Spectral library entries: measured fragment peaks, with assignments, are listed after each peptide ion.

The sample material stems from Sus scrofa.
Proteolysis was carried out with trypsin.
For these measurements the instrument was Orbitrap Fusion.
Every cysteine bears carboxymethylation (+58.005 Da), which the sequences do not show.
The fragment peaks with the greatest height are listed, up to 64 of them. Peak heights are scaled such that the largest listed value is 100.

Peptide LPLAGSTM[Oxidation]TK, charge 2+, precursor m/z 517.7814
mz = 110.072, RelativeIntensity = 14
mz = 112.088, RelativeIntensity = 8
mz = 120.082, RelativeIntensity = 11
mz = 129.103, RelativeIntensity = 35, label = y1-H2O+
mz = 130.087, RelativeIntensity = 11, label = y1-NH3+
mz = 136.077, RelativeIntensity = 11
mz = 147.114, RelativeIntensity = 17, label = y1+
mz = 158.094, RelativeIntensity = 10
mz = 168.078, RelativeIntensity = 20
mz = 173.471, RelativeIntensity = 8
mz = 175.120, RelativeIntensity = 43
mz = 183.057, RelativeIntensity = 6
mz = 183.151, RelativeIntensity = 93, label = a2+
mz = 185.129, RelativeIntensity = 6, label = internal-LA
mz = 211.146, RelativeIntensity = 70, label = b2+
mz = 229.119, RelativeIntensity = 6
mz = 245.127, RelativeIntensity = 8
mz = 248.163, RelativeIntensity = 11, label = y2+
mz = 255.148, RelativeIntensity = 6
mz = 259.095, RelativeIntensity = 7
mz = 260.201, RelativeIntensity = 7
mz = 282.185, RelativeIntensity = 15, label = internal-PLA
mz = 286.142, RelativeIntensity = 9
mz = 288.206, RelativeIntensity = 9
mz = 305.156, RelativeIntensity = 8
mz = 324.231, RelativeIntensity = 7, label = b3+
mz = 395.203, RelativeIntensity = 6, label = y3+
mz = 395.270, RelativeIntensity = 6, label = b4+
mz = 402.297, RelativeIntensity = 6
mz = 429.244, RelativeIntensity = 15, label = y9-CH4SO++
mz = 432.254, RelativeIntensity = 8
mz = 450.179, RelativeIntensity = 10
mz = 461.245, RelativeIntensity = 47, label = y9++
mz = 482.246, RelativeIntensity = 9
mz = 500.761, RelativeIntensity = 6
mz = 509.267, RelativeIntensity = 26, label = precursor-NH3++
mz = 510.911, RelativeIntensity = 13
mz = 511.245, RelativeIntensity = 16
mz = 556.323, RelativeIntensity = 11
mz = 576.305, RelativeIntensity = 26, label = y6-CH4SO+
mz = 583.281, RelativeIntensity = 7, label = y5+
mz = 587.261, RelativeIntensity = 6
mz = 596.265, RelativeIntensity = 8
mz = 599.291, RelativeIntensity = 6
mz = 599.785, RelativeIntensity = 6
mz = 640.304, RelativeIntensity = 42, label = y6+
mz = 645.335, RelativeIntensity = 7
mz = 647.342, RelativeIntensity = 54, label = y7-CH4SO+
mz = 660.319, RelativeIntensity = 8
mz = 674.312, RelativeIntensity = 7
mz = 693.331, RelativeIntensity = 7, label = y7-H2O+
mz = 711.342, RelativeIntensity = 100, label = y7+
mz = 714.448, RelativeIntensity = 6
mz = 725.379, RelativeIntensity = 6
mz = 745.409, RelativeIntensity = 8
mz = 760.426, RelativeIntensity = 36, label = y8-CH4SO+
mz = 763.417, RelativeIntensity = 7
mz = 806.438, RelativeIntensity = 7
mz = 820.442, RelativeIntensity = 17
mz = 824.428, RelativeIntensity = 56, label = y8+
mz = 857.480, RelativeIntensity = 11, label = y9-CH4SO+
mz = 860.437, RelativeIntensity = 6
mz = 921.472, RelativeIntensity = 12, label = y9+
mz = 922.489, RelativeIntensity = 7
Chance of being right: 99%

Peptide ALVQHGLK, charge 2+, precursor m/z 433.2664
mz = 98.985, RelativeIntensity = 7
mz = 101.072, RelativeIntensity = 7, label = imm Q
mz = 102.056, RelativeIntensity = 4
mz = 110.073, RelativeIntensity = 14, label = imm H
mz = 120.082, RelativeIntensity = 4
mz = 127.041, RelativeIntensity = 5
mz = 128.072, RelativeIntensity = 3
mz = 129.104, RelativeIntensity = 29, label = y1-H2O+
mz = 130.088, RelativeIntensity = 14, label = y1-NH3+
mz = 142.088, RelativeIntensity = 4
mz = 143.119, RelativeIntensity = 4
mz = 145.099, RelativeIntensity = 12
mz = 147.115, RelativeIntensity = 20, label = y1+
mz = 149.154, RelativeIntensity = 7
mz = 157.135, RelativeIntensity = 100, label = a2+
mz = 158.094, RelativeIntensity = 3
mz = 175.121, RelativeIntensity = 19
mz = 185.131, RelativeIntensity = 39, label = b2+
mz = 185.167, RelativeIntensity = 12, label = internal-LV-CO
mz = 187.110, RelativeIntensity = 13
mz = 187.147, RelativeIntensity = 5
mz = 195.090, RelativeIntensity = 13, label = internal-HG
mz = 213.162, RelativeIntensity = 4, label = internal-LV
mz = 228.137, RelativeIntensity = 5, label = internal-VQ
mz = 248.117, RelativeIntensity = 6
mz = 249.101, RelativeIntensity = 6
mz = 260.200, RelativeIntensity = 4, label = y2+
mz = 288.159, RelativeIntensity = 5
mz = 290.164, RelativeIntensity = 7
mz = 306.123, RelativeIntensity = 8
mz = 308.175, RelativeIntensity = 11, label = internal-HGL
mz = 317.223, RelativeIntensity = 24, label = y3+
mz = 323.149, RelativeIntensity = 4, label = internal-QHG
mz = 326.186, RelativeIntensity = 5
mz = 341.211, RelativeIntensity = 11, label = y6++
mz = 351.146, RelativeIntensity = 5
mz = 365.198, RelativeIntensity = 11, label = internal-VQH
mz = 389.208, RelativeIntensity = 4
mz = 391.214, RelativeIntensity = 8
mz = 397.752, RelativeIntensity = 8, label = y7++
mz = 400.234, RelativeIntensity = 5
mz = 403.236, RelativeIntensity = 5
mz = 418.223, RelativeIntensity = 4
mz = 419.210, RelativeIntensity = 7
mz = 422.220, RelativeIntensity = 12, label = internal-VQHG
mz = 436.273, RelativeIntensity = 6, label = y4-H2O+
mz = 445.201, RelativeIntensity = 4
mz = 452.198, RelativeIntensity = 8
mz = 454.283, RelativeIntensity = 47, label = y4+
mz = 476.255, RelativeIntensity = 4
mz = 507.309, RelativeIntensity = 5
mz = 518.260, RelativeIntensity = 7
mz = 535.305, RelativeIntensity = 15
mz = 547.307, RelativeIntensity = 8
mz = 563.228, RelativeIntensity = 3
mz = 564.331, RelativeIntensity = 14
mz = 565.319, RelativeIntensity = 29, label = y5-NH3+
mz = 581.243, RelativeIntensity = 8
mz = 582.344, RelativeIntensity = 21, label = y5+
mz = 589.306, RelativeIntensity = 4
mz = 646.326, RelativeIntensity = 18
mz = 668.276, RelativeIntensity = 13
mz = 681.412, RelativeIntensity = 65, label = y6+
mz = 794.494, RelativeIntensity = 5, label = y7+
Chance of being right: 99%

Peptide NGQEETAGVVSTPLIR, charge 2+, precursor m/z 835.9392
mz = 143.083, RelativeIntensity = 6
mz = 147.114, RelativeIntensity = 9
mz = 155.083, RelativeIntensity = 6
mz = 171.078, RelativeIntensity = 13
mz = 173.130, RelativeIntensity = 12
mz = 175.121, RelativeIntensity = 23, label = y1+
mz = 201.126, RelativeIntensity = 15
mz = 226.122, RelativeIntensity = 5
mz = 241.085, RelativeIntensity = 5
mz = 244.167, RelativeIntensity = 5
mz = 266.083, RelativeIntensity = 5
mz = 283.107, RelativeIntensity = 11, label = b3-NH3+
mz = 286.107, RelativeIntensity = 20
mz = 300.133, RelativeIntensity = 17, label = b3+
mz = 328.192, RelativeIntensity = 9
mz = 329.150, RelativeIntensity = 18
mz = 329.676, RelativeIntensity = 7
mz = 331.238, RelativeIntensity = 6
mz = 339.171, RelativeIntensity = 7
mz = 347.171, RelativeIntensity = 7
mz = 371.197, RelativeIntensity = 5
mz = 396.193, RelativeIntensity = 6
mz = 429.179, RelativeIntensity = 8, label = b4+
mz = 487.267, RelativeIntensity = 7
mz = 498.347, RelativeIntensity = 27, label = y4+
mz = 544.294, RelativeIntensity = 11
mz = 556.279, RelativeIntensity = 5
mz = 599.394, RelativeIntensity = 11, label = y5+
mz = 628.346, RelativeIntensity = 14
mz = 657.341, RelativeIntensity = 60
mz = 686.430, RelativeIntensity = 44, label = y6+
mz = 713.292, RelativeIntensity = 6
mz = 728.377, RelativeIntensity = 7
mz = 730.307, RelativeIntensity = 5, label = b7+
mz = 738.352, RelativeIntensity = 5
mz = 785.499, RelativeIntensity = 72, label = y7+
mz = 791.409, RelativeIntensity = 8
mz = 813.923, RelativeIntensity = 10
mz = 817.408, RelativeIntensity = 7
mz = 826.425, RelativeIntensity = 7
mz = 840.408, RelativeIntensity = 6
mz = 845.482, RelativeIntensity = 16
mz = 870.403, RelativeIntensity = 6
mz = 884.568, RelativeIntensity = 19, label = y8+
mz = 898.493, RelativeIntensity = 7
mz = 916.523, RelativeIntensity = 18
mz = 932.029, RelativeIntensity = 7
mz = 941.590, RelativeIntensity = 100, label = y9+
mz = 954.453, RelativeIntensity = 7
mz = 987.557, RelativeIntensity = 17
mz = 987.953, RelativeIntensity = 7
mz = 1012.628, RelativeIntensity = 54, label = y10+
mz = 1084.568, RelativeIntensity = 13
mz = 1113.677, RelativeIntensity = 48, label = y11+
mz = 1115.621, RelativeIntensity = 6
mz = 1183.586, RelativeIntensity = 17
mz = 1213.589, RelativeIntensity = 6
mz = 1228.630, RelativeIntensity = 7
mz = 1229.659, RelativeIntensity = 26
mz = 1242.722, RelativeIntensity = 33, label = y12+
mz = 1270.594, RelativeIntensity = 10, label = b13+
mz = 1342.750, RelativeIntensity = 7
mz = 1357.615, RelativeIntensity = 11
mz = 1371.764, RelativeIntensity = 34, label = y13+
Chance of being right: 99%